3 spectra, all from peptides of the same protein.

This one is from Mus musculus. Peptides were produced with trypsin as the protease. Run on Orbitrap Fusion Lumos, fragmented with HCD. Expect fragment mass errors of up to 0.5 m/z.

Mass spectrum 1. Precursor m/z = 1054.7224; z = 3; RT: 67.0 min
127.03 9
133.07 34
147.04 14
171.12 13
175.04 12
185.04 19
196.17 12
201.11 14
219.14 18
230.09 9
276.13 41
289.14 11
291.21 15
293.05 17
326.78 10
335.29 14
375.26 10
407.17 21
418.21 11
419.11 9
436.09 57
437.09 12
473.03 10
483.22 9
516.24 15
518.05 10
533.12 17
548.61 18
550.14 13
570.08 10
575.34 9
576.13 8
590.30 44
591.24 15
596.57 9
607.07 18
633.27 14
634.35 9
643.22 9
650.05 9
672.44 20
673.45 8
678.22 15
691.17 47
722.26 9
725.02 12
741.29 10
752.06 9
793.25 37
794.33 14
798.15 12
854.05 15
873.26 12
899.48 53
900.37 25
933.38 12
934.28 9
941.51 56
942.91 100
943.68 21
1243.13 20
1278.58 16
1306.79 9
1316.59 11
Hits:
* C(cam)DC(cam)GGGADC(cam)DPISGQC(cam)HC(cam)VDSYTGPTC(cam)R (99%)
Interpreted peaks: {"y16++": 942.91, "y3 or b3": 436.09, "y8": 941.51, "y15++": 899.48, "y6": 691.17, "y5": 590.30, "b2": 276.13, "b8": 793.25, "a1": 133.07, "y21++": 1243.13, "b6": 607.07, "y4": 533.12, "y22++ or b12": 1278.58, "b7": 678.22, "y5 M+1": 591.24, "y4-NH3": 516.24, "b8 M+1": 794.33, "y2": 335.29, "b5": 550.14, "y1": 175.04, "y3-H2O or b3-H2O": 418.21}

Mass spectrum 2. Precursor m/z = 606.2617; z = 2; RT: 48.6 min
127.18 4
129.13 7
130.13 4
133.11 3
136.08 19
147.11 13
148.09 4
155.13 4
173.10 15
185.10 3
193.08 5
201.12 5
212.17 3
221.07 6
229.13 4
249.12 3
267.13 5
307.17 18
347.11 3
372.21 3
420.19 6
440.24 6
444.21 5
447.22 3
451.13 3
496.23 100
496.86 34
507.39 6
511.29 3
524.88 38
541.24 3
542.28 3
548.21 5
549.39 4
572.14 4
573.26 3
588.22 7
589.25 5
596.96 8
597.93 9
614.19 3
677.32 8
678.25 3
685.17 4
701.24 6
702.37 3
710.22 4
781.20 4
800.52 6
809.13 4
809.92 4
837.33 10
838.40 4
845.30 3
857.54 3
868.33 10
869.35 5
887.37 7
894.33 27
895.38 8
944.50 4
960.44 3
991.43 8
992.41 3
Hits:
* YGPGC(cam)EQIC(cam)K (99%)
Interpreted peaks: {"y8++": 496.23, "y9++": 524.88, "y7": 894.33, "y2": 307.17, "y1": 147.11, "y6": 837.33, "y8": 991.43, "y5": 677.32, "y7 M+1": 895.38, "y1-H2O": 129.13, "b8-H2O": 887.37, "b2": 221.07, "y3": 420.19, "y4": 548.21, "a2": 193.08, "y6 M+1": 838.40, "y8 M+1": 992.41, "a4": 347.11, "y5 M+1": 678.25}

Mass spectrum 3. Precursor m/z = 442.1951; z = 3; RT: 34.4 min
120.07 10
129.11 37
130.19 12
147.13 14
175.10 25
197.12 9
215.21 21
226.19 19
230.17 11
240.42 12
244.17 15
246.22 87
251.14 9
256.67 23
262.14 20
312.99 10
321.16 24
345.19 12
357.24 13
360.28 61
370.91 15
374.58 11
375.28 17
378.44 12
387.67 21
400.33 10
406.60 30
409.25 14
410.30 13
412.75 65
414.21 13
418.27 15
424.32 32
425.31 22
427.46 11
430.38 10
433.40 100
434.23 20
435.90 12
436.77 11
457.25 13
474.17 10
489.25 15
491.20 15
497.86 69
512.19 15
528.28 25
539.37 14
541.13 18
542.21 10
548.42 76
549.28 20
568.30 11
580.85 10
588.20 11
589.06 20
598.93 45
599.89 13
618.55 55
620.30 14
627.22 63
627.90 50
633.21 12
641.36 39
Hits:
* AGTTC(cam)DLDC(cam)RR (99%)
Interpreted peaks: {"b5++": 246.22, "y8++": 548.42, "y7++ or b9++": 497.86, "y10++": 627.22, "y5++ or b7++": 360.28, "y9++": 598.93, "b2": 129.11, "y1": 175.10, "y3 or b5": 491.20, "b3": 230.17}

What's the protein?
Multiple epidermal growth factor-like domains protein 6 (Megf6, Q80V70).